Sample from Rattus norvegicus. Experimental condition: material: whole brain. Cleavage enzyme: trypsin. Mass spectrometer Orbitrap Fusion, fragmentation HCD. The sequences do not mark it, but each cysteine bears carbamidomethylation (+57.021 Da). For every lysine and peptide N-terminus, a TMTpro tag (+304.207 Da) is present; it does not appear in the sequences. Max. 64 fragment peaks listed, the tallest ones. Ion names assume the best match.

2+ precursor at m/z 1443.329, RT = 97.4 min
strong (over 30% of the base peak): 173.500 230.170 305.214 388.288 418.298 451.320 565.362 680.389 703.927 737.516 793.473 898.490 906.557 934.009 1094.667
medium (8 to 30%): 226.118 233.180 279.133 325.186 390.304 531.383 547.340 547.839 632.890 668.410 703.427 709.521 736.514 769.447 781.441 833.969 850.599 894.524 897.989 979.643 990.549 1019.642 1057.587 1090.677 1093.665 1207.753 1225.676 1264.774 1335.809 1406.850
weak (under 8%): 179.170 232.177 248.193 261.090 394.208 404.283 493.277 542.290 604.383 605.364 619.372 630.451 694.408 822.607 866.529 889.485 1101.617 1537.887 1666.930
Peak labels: [(451.320, "y1"), (565.362, "y2"), (680.389, "y3"), (793.473, "y4"), (906.557, "y5"), (1019.642, "y6"), (1090.677, "y7"), (737.516, "b1"), (850.599, "b2"), (979.643, "b3"), (1094.667, "b4"), (1207.753, "b5"), (1264.774, "b6"), (1335.809, "b7"), (1406.850, "b8"), (1537.887, "b9"), (769.447, "b9^2"), (1666.930, "b10"), (833.969, "b10^2"), (898.490, "b11^2"), (934.009, "b12^2"), (990.549, "b13^2"), (889.485, "b11-H2O^2"), (709.521, "a1"), (822.607, "a2"), (261.090, "int ME"), (305.214, "whole tag")]
Proposed peptide: KIEDLGAAMEEALILDNK
ID confidence: confident, 99%
PTMs: only the fixed ones; Molecular formula: C109[13C]21H220N24[15N]6O39S; Bonds covered: 17 of 17; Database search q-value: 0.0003; Order not fixed by the main ion series: none